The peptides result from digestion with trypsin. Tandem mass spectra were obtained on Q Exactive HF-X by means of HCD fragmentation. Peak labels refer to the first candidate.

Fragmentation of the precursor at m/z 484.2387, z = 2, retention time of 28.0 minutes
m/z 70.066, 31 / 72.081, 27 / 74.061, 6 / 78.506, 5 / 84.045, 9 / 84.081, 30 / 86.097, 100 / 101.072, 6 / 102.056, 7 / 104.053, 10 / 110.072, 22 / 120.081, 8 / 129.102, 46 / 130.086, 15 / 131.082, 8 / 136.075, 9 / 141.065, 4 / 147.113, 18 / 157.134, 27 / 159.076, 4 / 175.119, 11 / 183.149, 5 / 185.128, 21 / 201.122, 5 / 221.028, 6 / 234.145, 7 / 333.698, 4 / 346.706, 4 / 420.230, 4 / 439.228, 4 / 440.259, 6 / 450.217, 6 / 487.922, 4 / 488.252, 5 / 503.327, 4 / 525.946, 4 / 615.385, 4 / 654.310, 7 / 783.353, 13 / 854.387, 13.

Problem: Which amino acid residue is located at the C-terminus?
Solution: That is lysine (K).

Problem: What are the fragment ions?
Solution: 84.045 imm E-H2O; 84.081 imm K-NH3; 86.097 imm L/I; 102.056 imm E; 120.081 imm F; 129.102 y1-H2O+; 130.086 y1-NH3+; 147.113 y1+; 157.134 a2+; 185.128 b2+; 234.145 y2+; 450.217 y4+; 654.310 y6+; 783.353 y7+; 854.387 y8+

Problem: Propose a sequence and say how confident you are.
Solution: IAEGFSESK
P(correct): 99%

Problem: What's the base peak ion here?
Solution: That peak, m/z 86.097, is imm L/I: the immonium ion of leucine or isoleucine.